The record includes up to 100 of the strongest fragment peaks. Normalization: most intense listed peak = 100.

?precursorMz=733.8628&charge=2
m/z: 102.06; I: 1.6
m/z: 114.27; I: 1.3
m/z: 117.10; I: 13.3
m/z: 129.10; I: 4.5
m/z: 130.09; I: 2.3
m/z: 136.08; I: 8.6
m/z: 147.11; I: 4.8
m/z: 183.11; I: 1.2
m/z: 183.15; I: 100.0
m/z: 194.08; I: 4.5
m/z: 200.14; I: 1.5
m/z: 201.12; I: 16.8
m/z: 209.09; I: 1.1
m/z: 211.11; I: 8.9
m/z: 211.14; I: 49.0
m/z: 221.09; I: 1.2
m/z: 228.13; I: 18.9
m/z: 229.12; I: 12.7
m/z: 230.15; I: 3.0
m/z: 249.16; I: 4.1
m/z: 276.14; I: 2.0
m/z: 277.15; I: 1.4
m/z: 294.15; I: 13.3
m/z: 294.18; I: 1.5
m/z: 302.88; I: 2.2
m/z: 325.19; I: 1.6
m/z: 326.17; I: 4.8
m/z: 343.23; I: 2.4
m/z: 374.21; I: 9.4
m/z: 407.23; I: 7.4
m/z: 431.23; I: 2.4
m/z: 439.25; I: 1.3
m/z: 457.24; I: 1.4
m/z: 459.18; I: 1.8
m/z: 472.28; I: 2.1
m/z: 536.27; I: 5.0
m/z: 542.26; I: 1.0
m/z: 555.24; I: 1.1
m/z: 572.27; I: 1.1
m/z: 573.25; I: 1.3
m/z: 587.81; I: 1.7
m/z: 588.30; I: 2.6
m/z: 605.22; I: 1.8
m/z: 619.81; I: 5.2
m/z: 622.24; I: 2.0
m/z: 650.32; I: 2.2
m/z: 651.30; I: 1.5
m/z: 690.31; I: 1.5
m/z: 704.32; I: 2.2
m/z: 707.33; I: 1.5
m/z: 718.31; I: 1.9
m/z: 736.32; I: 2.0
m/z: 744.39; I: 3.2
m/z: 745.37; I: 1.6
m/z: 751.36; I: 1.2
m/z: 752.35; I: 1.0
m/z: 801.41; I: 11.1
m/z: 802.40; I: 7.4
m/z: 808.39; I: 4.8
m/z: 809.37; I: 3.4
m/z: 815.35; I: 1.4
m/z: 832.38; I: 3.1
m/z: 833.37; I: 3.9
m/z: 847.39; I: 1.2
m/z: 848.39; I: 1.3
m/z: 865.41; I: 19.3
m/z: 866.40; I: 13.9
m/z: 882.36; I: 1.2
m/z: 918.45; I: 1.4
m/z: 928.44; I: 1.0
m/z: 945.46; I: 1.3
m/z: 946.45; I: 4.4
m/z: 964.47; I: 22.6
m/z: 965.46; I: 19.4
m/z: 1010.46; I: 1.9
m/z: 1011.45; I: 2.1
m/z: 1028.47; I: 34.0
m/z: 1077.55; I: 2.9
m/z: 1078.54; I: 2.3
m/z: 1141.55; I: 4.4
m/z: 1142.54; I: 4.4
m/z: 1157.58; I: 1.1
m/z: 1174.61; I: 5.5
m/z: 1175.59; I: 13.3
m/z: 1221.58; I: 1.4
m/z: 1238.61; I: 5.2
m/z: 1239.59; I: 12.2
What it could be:
1. VQ[+0.9840]PIYGGTNEIM[+15.9949]K: high
Modifications: deamidation on Q2 and oxidation on M12 | Theoretical neutral mass: 1465.7123 Da | Precursor mass error: -0.8 ppm | Matched intensity: 43% | Bond coverage: 11 of 12 | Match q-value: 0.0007 | From protein: Long-chain specific acyl-CoA dehydrogenase, mitochondrial (Acadl, P51174) | Protein's organism: Mus musculus | Residues whose order the peaks leave open: V1-Q2
Peak identities: {"147.11": "y1", "294.15": "y2", "407.23": "y3", "536.27": "y4", "650.32": "y5", "751.36": "y6", "808.39": "y7", "865.41": "y8", "1028.47": "y9", "1141.55": "y10", "1238.61": "y11", "619.81": "y11²⁺", "229.12": "b2", "326.17": "b3", "439.25": "b4", "129.10": "y1-H2O", "130.09": "y1-NH3", "230.15": "y2-CH4SO", "276.14": "y2-H2O", "343.23": "y3-CH4SO", "472.28": "y4-CH4SO", "744.39": "y7-CH4SO", "801.41": "y8-CH4SO", "847.39": "y8-H2O", "848.39": "y8-NH3", "964.47": "y9-CH4SO", "1010.46": "y9-H2O", "1011.45": "y9-NH3", "1077.55": "y10-CH4SO", "1174.61": "y11-CH4SO", "1221.58": "y11-NH3", "587.81": "y11-CH4SO²⁺", "211.11": "b2-H2O", "201.12": "a2", "374.21": "internal-PIY", "431.23": "internal-PIYG", "102.06": "Imm-E", "136.08": "Imm-Y"}

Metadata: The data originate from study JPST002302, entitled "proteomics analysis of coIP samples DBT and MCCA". Source organism: Mus musculus. Sample conditions: genotype: wild type; treatment: IgG control pull-down. Digestion was done with trypsin. Instrument: Q Exactive; fragmentation: HCD.